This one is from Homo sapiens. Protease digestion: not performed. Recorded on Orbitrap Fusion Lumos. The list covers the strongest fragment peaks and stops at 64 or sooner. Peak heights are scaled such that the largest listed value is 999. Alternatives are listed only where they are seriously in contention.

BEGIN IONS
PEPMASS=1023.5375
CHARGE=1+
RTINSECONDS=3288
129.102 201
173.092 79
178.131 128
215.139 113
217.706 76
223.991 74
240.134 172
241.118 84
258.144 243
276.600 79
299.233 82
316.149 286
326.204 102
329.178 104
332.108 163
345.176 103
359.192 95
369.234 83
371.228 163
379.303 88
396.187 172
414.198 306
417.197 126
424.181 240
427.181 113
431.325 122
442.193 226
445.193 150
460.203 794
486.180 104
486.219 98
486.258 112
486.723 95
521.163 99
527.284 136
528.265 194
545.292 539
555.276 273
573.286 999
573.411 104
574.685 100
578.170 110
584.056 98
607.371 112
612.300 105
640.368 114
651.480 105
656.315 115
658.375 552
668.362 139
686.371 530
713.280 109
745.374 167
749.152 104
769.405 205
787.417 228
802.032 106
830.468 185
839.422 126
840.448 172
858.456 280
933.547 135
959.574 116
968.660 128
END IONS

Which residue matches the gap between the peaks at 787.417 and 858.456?
The gap equals 71.039 and corresponds to alanine (A), which has a residue mass of 71.037.

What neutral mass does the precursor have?
In daltons, 1022.530, from (m/z − 1.00728) × 1.

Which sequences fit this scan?
- KESDIITAF (very high, 99%)

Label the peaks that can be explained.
[(258.144, "b2"), (316.149, "int. SDI"), (332.108, "int. ESD"), (345.176, "b3"), (442.193, "b4-H2O"), (445.193, "int. ESDI"), (460.203, "b4"), (545.292, "a5"), (555.276, "b5-H2O"), (573.286, "b5"), (658.375, "a6"), (668.362, "b6-H2O"), (686.371, "b6"), (769.405, "b7-H2O"), (787.417, "b7"), (840.448, "b8-H2O"), (858.456, "b8")]

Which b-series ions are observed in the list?
b2, b3, b4, b5, b6, b7 and b8.

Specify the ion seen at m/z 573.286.
At m/z 573.286 the ion is b5, which denotes the first 5 residues (KESDI), charge 1+.